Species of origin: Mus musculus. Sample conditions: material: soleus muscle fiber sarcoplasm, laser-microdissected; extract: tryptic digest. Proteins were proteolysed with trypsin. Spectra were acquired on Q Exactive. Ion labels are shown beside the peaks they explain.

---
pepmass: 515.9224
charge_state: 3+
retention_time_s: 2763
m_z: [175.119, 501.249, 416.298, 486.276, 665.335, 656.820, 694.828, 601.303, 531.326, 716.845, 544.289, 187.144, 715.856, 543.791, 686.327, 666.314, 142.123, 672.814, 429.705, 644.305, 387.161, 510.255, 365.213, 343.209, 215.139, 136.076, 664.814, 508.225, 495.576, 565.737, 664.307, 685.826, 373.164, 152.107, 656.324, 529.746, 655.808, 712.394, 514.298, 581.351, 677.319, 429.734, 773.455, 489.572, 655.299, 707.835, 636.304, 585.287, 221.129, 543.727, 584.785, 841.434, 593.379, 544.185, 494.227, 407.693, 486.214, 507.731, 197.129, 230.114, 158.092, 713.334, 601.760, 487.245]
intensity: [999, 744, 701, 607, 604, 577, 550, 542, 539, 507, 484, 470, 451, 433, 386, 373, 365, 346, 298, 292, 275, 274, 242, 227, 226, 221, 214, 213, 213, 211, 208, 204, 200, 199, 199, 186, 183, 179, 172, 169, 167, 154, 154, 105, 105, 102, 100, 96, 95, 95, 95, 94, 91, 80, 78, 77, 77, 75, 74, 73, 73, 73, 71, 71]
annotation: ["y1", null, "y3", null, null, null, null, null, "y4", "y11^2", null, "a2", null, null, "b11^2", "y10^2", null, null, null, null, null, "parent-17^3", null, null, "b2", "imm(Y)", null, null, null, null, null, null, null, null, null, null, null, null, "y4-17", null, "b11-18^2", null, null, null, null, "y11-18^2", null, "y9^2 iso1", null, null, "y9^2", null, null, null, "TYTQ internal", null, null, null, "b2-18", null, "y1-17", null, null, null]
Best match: LTYTQQLEDLKR plus a calcium ion in place of two protons (+37.947 Da), site not determined, probability 0.90
Protein match: Myosin-7 (Myh7, Q91Z83)
Species: Mus musculus
Observed mass: 1544.745 Da